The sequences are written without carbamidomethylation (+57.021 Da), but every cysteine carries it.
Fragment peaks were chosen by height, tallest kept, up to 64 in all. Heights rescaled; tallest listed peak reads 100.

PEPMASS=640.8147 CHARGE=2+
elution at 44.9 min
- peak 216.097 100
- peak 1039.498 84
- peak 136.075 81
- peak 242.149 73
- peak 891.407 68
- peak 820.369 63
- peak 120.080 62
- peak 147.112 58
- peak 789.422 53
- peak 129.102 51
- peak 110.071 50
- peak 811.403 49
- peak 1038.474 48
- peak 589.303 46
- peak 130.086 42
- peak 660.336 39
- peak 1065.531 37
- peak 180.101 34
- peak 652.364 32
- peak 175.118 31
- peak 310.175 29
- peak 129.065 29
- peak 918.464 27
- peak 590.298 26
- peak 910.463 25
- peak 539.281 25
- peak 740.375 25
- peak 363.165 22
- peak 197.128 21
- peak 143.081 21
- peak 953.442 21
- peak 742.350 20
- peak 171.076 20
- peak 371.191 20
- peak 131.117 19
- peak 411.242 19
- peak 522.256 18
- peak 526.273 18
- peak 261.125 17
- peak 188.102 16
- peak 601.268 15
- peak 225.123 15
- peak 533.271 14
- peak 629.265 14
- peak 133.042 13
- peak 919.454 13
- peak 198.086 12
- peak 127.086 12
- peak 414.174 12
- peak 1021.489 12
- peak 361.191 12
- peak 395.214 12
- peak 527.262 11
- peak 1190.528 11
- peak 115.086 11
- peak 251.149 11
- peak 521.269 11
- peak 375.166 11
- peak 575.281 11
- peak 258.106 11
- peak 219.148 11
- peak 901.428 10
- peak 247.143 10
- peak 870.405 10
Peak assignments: {"y1": 147.112, "y2": 310.175, "y4": 539.281, "y5": 652.364, "y6": 789.422, "y6^2+": 395.214, "y7": 918.464, "y8": 1065.531, "y8^2+": 533.271, "b2": 216.097, "b3": 363.165, "b5": 629.265, "b6": 742.350, "b7": 870.405, "y1-18": 129.102, "y1-17": 130.086, "y4-18": 521.269, "y4-17": 522.256, "b2-18": 198.086, "b8-18": 953.442, "a2": 188.102, "a5": 601.268, "internal HL": 251.149, "internal FEH": 414.174, "internal FEHL": 527.262, "immonium H": 110.071, "immonium F": 120.080, "immonium Y": 136.075}
Rank 1: TNFEHLQTYK
Estimated probability: 0.99
Next best: nothing close
Molecular formula: C58H85N15O18
Monoisotopic mass: 1279.6197 Da
Matched intensity: 48%
Bonds covered: 8 of 9
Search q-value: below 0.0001
Taxon: Mytilus edulis
Observed mass: 1279.615 Da
Residues whose order the peaks leave open: T1-N2
Probably co-isolated: IQEVAVDDVHR, 2+, precursor 640.83. Ions: y1 175.118, b2 242.149, b3 371.191, y3 411.242, y4 526.273, y7 811.403

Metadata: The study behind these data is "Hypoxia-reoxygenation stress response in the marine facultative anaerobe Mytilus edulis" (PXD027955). Sample from Mytilus edulis. Protease: trypsin. The peptides were measured on Q Exactive.